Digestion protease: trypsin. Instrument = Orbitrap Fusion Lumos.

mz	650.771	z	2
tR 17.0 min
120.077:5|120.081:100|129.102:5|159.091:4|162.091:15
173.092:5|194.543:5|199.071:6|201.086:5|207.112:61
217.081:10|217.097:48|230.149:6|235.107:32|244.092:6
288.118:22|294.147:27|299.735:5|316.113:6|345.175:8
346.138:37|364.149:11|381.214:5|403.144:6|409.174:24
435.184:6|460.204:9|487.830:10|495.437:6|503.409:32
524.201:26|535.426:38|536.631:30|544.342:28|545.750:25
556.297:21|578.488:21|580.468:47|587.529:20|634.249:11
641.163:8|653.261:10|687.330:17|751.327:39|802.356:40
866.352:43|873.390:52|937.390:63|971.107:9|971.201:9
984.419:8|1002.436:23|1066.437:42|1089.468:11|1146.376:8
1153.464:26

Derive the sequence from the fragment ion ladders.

The neutral mass is 1299.527 Da for the 2+ precursor at m/z 650.771.

y ladder, starting at 19.018 for water plus a proton, read from the C-terminus:
y2 294.147: +275.129 = a mass that would fit F + Q, or K + M(+15.99)
y3 409.174: +115.027 = D
y4 524.201: +115.027 = D
y6 751.327: +227.126 = a mass that would fit A + R, or L/I + N, or Q + V
y7 866.352: +115.025 = D
y8 937.390: +71.038 = A
y9 1066.437: +129.047 = E
y10 1153.464: +87.027 = S
From the last y ion to the whole peptide (MH+): 147.07 = F

Here is the b series, read from the N-terminus and starting from a proton (1.007):
b2 235.107: +234.100 = a mass that would fit A + Y, or F + S, or H + P
b3 364.149: +129.042 = E
b4 435.184: +71.035 = A

From these steps alone: FSEAD[gap 227.126]DD[gap 275.129].

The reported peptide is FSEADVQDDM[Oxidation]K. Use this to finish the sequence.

227.126 = VQ (calculated 227.127)
275.129 = M[Oxidation]K (calculated 275.130)
The whole peptide comes to 1299.529 Da, against 1299.527 measured.

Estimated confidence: very high
Ion assignments: 294.147 y2 +M[Oxidation]K, 409.174 y3 +D, 524.201 y4 +D, 751.327 y6 +VQ, 866.352 y7 +D, 937.390 y8 +A, 1066.437 y9 +E, 1153.464 y10 +S, 235.107 b2 +FS, 364.149 b3 +E, 435.184 b4 +A, 129.102 y1-H2O, 230.149 y2-CH4SO, 345.175 y3-CH4SO, 460.204 y4-CH4SO, 634.249 y5-H2O, 687.330 y6-CH4SO, 802.356 y7-CH4SO, 873.390 y8-CH4SO, 1002.436 y9-CH4SO, 1089.468 y10-CH4SO, 217.097 b2-H2O, 346.138 b3-H2O, 207.112 a2, 173.092 internal EA-CO, 199.071 internal SE-H2O, 201.086 internal EA, 217.081 internal SE, 244.092 internal QD, 288.118 internal SEA, 316.113 internal EAD, 403.144 internal SEAD, 120.081 imm. F